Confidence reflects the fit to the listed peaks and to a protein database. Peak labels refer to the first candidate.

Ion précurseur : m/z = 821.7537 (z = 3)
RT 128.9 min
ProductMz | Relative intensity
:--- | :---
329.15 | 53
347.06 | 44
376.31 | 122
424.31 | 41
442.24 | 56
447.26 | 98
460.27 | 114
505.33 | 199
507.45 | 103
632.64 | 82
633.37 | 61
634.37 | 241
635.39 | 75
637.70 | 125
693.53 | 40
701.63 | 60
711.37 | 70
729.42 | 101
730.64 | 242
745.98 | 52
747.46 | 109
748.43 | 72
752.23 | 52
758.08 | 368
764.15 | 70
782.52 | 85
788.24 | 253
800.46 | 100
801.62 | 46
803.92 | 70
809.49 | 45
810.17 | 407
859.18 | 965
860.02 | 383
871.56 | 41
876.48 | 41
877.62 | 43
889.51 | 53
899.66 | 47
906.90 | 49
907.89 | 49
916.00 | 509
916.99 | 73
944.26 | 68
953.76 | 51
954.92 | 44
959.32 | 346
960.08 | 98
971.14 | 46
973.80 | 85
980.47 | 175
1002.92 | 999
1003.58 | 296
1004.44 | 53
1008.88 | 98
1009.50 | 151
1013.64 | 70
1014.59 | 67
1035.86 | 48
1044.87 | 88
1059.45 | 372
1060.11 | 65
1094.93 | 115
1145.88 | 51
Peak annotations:
329.15 b4-H2O
347.06 b4
376.31 y1
442.24 b5-H2O
460.27 b5
505.33 y2
507.45 y6++
634.37 y3 or b7
729.42 b8-H2O or y4-H2O
730.64 y10++
747.46 y4 or b8
788.24 y11++
800.46 b9-H2O
801.62 b9-H2O 13C
859.18 y13++ or b17++
876.48 y5
889.51 b10
959.32 y15++
980.47 b19++
1002.92 y16++
1013.64 y6
1044.87 b20++
1059.45 y17++
1094.93 y18++
Candidate sequences: {"SSTAISSIAADGEFLHELEEK[+229.1629]": 0.99}
PTMs: a TMT 6/10/11-plex tag on K21 | Formula: C104[13C]4H172N25[15N]O39 | Monoisotopic mass: 2462.2380 Da | Precursor mass error: +0.5 ppm | Matched intensity: 54% | Bond coverage: 10 of 20 | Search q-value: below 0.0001 | Protein's organism: Homo sapiens | Observed mass: 2462.239 Da

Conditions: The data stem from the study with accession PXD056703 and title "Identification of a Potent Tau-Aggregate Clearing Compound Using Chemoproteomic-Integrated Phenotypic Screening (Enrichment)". The biological material was derived from Homo sapiens. Chemoproteomic target identification for a tau-aggregate clearing compound: SH-SY5Y cells were treated with photoaffinity/alkyne probe compounds with or without excess competitor compound, and probe-labelled proteins were enriched and quantified by TMT multiplexing. The study aims to find the protein targets (e.g. ER thioredoxin-domain proteins) that mediate tau aggregate clearance. Conditions of this sample: strain: SH-SY5Y; material: cell lysate; extract: streptavidin enrichment of probe-labelled proteins. The proteins were cleaved with trypsin. Acquisition details: instrument Orbitrap Fusion Lumos, fragmentation CID. Fragment m/z values are accurate only to about 0.5.